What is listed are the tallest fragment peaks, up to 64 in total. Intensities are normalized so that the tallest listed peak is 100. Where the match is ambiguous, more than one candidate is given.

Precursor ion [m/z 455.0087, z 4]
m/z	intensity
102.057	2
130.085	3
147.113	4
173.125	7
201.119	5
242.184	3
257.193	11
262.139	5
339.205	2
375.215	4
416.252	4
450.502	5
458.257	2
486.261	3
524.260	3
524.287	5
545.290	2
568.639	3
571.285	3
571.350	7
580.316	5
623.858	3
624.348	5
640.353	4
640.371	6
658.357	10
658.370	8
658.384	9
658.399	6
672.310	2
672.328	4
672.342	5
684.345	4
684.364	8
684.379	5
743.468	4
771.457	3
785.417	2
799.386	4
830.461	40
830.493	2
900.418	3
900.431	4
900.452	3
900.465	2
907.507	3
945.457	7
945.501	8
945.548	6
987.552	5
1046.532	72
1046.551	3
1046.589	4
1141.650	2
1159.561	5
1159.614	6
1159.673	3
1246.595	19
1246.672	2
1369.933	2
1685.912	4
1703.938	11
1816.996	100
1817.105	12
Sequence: IKTVESITDIRADIDK [99%]
Mods: none
Calculated mass: 1815.9942 Da
Error: +6.3 ppm
Share of listed intensity explained: 50%
Backbone bonds with an ion: 10 of 15
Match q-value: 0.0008
Source protein: Lysosome-associated membrane glycoprotein 1 (LAMP1, P11279)
Taxon: Homo sapiens
Observed mass: 1816.006 Da
Annotation:
102.057: imm. E
130.085: y1-17
147.113: y1
242.184: b2
262.139: y2
375.215: y3
450.502: p-18^4
458.257: internal KTVE
486.261: internal TDIR
568.639: y15^3
571.350: b5
580.316: y10^2
623.858: y11^2
640.371: b6-18
658.384: b6
743.468: a7
771.457: b7
830.461: y7
945.501: y8
987.552: b9
1046.551: y9
1141.650: y10-18
1159.614: y10
1246.672: y11
1685.912: y15-18
1703.938: y15
1816.996: p

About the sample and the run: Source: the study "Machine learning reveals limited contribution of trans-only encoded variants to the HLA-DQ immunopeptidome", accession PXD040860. The sample comes from Homo sapiens. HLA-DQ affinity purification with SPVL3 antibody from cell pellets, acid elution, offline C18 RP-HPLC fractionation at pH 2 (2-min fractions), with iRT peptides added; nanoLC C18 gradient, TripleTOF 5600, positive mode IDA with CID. Experimental condition: run type: fraction series; strain: IHW09031; material: HLA-homozygous B lymphoblastoid cells; medium: RPMI with 15% fetal bovine serum and sodium pyruvate; extract: HLA-DQ-bound peptides (SPVL3 antibody affinity eluate); fraction: RP-HPLC fraction 21. Peptides analyzed as is, no protease digest. Instrument used: TripleTOF 5600.